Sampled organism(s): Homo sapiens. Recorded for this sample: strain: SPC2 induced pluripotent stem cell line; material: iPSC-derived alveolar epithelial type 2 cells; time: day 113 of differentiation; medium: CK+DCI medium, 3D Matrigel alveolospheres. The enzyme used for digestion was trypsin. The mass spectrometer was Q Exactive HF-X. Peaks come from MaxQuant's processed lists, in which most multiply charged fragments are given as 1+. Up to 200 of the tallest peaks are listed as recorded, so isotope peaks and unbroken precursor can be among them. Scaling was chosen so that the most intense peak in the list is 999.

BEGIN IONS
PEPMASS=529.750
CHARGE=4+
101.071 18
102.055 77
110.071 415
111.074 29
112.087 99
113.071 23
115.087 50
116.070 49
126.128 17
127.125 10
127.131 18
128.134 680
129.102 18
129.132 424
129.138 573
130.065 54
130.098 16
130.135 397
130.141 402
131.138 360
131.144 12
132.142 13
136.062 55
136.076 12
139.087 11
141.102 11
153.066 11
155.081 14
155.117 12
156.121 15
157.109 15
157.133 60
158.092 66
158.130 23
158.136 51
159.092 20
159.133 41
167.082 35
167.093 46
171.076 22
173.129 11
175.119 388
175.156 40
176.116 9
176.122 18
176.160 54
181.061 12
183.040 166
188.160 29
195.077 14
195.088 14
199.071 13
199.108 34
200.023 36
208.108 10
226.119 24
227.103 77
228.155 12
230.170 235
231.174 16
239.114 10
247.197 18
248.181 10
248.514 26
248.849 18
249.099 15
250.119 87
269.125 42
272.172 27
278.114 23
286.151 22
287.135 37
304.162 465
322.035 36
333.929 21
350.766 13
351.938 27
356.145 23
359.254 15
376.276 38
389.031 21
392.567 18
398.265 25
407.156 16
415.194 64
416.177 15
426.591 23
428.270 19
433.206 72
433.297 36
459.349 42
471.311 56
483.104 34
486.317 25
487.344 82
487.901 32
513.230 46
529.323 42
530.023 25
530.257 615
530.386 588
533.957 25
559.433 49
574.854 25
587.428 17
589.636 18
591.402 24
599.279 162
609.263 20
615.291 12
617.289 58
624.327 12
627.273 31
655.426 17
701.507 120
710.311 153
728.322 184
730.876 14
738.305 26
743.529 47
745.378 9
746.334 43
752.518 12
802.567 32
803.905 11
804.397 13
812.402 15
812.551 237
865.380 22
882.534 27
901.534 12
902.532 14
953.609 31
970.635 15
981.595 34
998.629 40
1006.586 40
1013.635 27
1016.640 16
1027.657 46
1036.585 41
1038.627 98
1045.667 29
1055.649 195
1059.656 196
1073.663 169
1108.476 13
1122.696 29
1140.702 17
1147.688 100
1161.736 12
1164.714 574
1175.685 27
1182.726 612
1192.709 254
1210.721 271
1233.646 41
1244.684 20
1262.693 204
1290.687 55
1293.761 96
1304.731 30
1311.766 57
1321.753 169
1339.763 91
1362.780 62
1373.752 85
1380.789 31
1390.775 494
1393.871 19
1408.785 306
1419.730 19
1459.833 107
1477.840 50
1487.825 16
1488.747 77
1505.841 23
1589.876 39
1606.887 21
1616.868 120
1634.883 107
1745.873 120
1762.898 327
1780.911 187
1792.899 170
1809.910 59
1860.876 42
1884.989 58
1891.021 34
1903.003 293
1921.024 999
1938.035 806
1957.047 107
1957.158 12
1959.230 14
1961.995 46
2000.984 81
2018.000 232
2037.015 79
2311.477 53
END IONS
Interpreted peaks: y1 = 175.119 | y2 = 304.162 | y3 = 433.206 | b1 = 587.428 | b2 = 743.529 | b2+++ = 248.514 | b6 = 1290.687 | b7 = 1419.730 | y1-H2O = 157.109 | y1-NH3 = 158.092 | y2-H2O = 286.151 | y2-NH3 = 287.135 | y3-H2O = 415.194 | y3-NH3 = 416.177 | y4-NH3 = 513.230 | y5-H3PO4 = 599.279 | y6-H3PO4 = 728.322 | y7-H3PO4 = 865.380 | y9-H3PO4 = 1108.476 | b3-H3PO4 = 812.551 | b4-H3PO4 = 998.629 | b5-H3PO4 = 1055.649 | b6-H3PO4 = 1192.709 | b7-H3PO4 = 1321.753 | b8-H3PO4 = 1488.747 | a1 = 559.433 | a3 = 882.534 | a6 = 1262.693 | internal PEE = 356.145 | Imm-E = 102.055 | Imm-H = 110.071 | Imm-R-NH3 = 112.087 | Imm-W = 159.092 | tag ion = 230.170 | reporter = 126.128 | reporter = 127.125 | reporter = 127.131 | reporter = 128.134 | reporter = 129.132 | reporter = 129.138 | reporter = 130.135 | reporter = 130.141 | reporter = 131.138 | reporter = 131.144 | Imm-H isotope = 111.074 | reporter isotope = 132.142 | y1 isotope = 176.122 | tag ion isotope = 231.174 | b2+++ isotope = 248.849
Rank 1: [+229.1629]-K[+229.1629]RS[+79.9663]WGHES[+79.9663]PEER [confident, 99%]
Modified residues: a TMT 6/10/11-plex tag on the N-terminus, a TMT 6/10/11-plex tag on K1, phosphorylation on S3 and phosphorylation on S8; Calculated monoisotopic mass: 2114.9706 Da; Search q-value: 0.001; Protein match: G patch domain-containing protein 8 (GPATCH8, Q9UKJ3); Location: 1007-1018; Protein's organism: Homo sapiens